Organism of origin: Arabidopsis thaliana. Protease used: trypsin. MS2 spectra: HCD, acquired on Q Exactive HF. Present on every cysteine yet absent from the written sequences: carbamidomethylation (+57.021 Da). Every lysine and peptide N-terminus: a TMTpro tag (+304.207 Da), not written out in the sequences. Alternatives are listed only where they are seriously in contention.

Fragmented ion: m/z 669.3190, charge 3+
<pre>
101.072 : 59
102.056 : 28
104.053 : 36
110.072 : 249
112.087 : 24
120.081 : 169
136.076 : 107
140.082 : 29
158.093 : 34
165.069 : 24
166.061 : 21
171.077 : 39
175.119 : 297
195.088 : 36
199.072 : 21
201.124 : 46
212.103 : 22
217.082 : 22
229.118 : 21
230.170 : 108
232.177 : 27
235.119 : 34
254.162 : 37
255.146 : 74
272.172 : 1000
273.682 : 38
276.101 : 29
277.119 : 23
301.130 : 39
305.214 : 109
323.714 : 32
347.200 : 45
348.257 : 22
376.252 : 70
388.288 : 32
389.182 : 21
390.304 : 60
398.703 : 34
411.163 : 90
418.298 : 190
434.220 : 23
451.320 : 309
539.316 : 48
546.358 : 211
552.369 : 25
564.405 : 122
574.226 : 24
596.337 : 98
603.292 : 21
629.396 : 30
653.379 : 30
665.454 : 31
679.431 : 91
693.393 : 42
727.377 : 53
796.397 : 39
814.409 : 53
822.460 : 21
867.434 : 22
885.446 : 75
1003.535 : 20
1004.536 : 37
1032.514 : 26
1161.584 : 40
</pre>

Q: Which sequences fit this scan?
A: AYGMSAFEYHGTDPR
Est. probability: 99%

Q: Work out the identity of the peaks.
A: 175.119 y1, 272.172 y2, 376.252 b1, 539.316 b2, 596.337 b3, 727.377 b4, 814.409 b5, 885.446 b6, 1032.514 b7, 158.093 y1-NH3, 254.162 y2-H2O, 255.146 y2-NH3, 796.397 b5-H2O, 867.434 b6-H2O, 348.257 a1, 195.088 internal HG, 199.072 internal TD-H2O, 217.082 internal TD, 276.101 internal GMS, 277.119 internal FE, 301.130 internal YH, 411.163 internal HGTD, 102.056 Imm-E, 104.053 Imm-M, 110.072 Imm-H, 112.087 Imm-R-NH3, 120.081 Imm-F, 136.076 Imm-Y, 305.214 tag ion

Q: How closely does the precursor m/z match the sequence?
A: Calculated m/z 669.3181 implies an error of +1.4 ppm.

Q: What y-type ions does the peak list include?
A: y1 and y2.

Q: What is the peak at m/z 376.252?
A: The ion at m/z 376.252 is b1, corresponding to the first residue (A), charge 1+.

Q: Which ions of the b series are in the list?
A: b1, b2, b3, b4, b5, b6 and b7.